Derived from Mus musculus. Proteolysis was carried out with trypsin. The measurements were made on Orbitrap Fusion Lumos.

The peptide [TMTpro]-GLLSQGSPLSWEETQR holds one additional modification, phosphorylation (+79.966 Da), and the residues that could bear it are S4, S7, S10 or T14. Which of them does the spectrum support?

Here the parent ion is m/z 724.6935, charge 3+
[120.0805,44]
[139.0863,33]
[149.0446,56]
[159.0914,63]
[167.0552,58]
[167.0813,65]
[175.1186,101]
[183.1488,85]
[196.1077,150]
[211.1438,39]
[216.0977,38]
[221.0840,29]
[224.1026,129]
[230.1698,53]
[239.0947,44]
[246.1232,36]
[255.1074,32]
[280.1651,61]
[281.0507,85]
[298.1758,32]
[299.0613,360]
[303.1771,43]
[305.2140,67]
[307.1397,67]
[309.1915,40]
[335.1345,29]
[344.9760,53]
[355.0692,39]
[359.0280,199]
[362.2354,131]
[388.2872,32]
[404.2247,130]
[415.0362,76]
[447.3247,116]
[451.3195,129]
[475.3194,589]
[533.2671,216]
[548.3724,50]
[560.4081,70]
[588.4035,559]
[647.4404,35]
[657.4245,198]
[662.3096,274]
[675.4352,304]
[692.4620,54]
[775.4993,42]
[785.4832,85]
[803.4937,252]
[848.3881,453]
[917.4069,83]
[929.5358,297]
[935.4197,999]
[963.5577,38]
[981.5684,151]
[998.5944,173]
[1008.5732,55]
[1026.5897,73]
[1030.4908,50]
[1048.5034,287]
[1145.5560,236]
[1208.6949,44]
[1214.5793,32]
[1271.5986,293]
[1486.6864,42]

The assignment to S7 agrees with b4+ at 675.4352 and b5+ at 803.4937, while the assignment to S4 does not. On the basis of y7+ at 935.4197, y8+ at 1048.5034 and y9+ at 1145.5560, the site that fits is S7, not S10. y6+ at 848.3881, y7+ at 935.4197 and y8+ at 1048.5034 can be explained by S7 but not by T14. S7 bears the modification, and the peptide is [TMTpro]-GLLSQGS[Phospho]PLSWEETQR.

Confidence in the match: almost certain, 99%
What each peak is:
y7+ 935.4197
b2+ 475.3194
b3+ 588.4035
y6+ 848.3881
b4+ 675.4352
b7-H3PO4+ 929.5358
y11-H3PO4+ 1271.5986
y8+ 1048.5034
y5+ 662.3096
b5+ 803.4937
y9+ 1145.5560
y4+ 533.2671
b4-H2O+ 657.4245
b1+ 362.2354
y3+ 404.2247
a2+ 447.3247
y1+ 175.1186
PL-CO internal 183.1488
b5-H2O+ 785.4832
y7-H2O+ 917.4069
b8-H3PO4+ 1026.5897
a3+ 560.4081
intact tag 305.2140
imm(W) 159.0914
PLS-H2O internal 280.1651
y8-H2O+ 1030.4908
y2+ 303.1771
a5+ 775.4993
y13-H3PO4+ 1486.6864
PL internal 211.1438
SQ internal 216.0977
a4+ 647.4404
y10-H3PO4+ 1214.5793
PLS internal 298.1758